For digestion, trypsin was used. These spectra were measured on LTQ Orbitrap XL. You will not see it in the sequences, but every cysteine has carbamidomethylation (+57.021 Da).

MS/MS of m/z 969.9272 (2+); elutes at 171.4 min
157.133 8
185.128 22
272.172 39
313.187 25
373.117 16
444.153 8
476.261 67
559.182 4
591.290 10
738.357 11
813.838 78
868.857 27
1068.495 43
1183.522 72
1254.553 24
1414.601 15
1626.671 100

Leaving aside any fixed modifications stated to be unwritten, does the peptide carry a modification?
Yes, this peptide has deamidation on N8.

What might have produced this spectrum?
IAQPDCAN(deam)GCLFDGFPR, 0.99

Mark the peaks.
1626.671 = y14 | 813.838 = y14 2+ | 1183.522 = y10 | 476.261 = y4 | 1068.495 = y9 | 272.172 = y2 | 868.857 = y15-H2O 2+ | 313.187 = b3 | 1254.553 = y11 | 185.128 = b2 | 373.117 = internal PDC | 1414.601 = y12 | 738.357 = y6 | 591.290 = y5 | 444.153 = internal PDCA | 157.133 = a2 | 559.182 = internal PDCAN(deam)

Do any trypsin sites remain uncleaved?
Zero.

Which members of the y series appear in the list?
y2, y4, y5, y6, y9, y10, y11, y12 and y14.

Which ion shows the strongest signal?
Ion y14 is the peak at m/z 1626.671: the last 14 residues (PDCANGCLFDGFPR), charge 1+.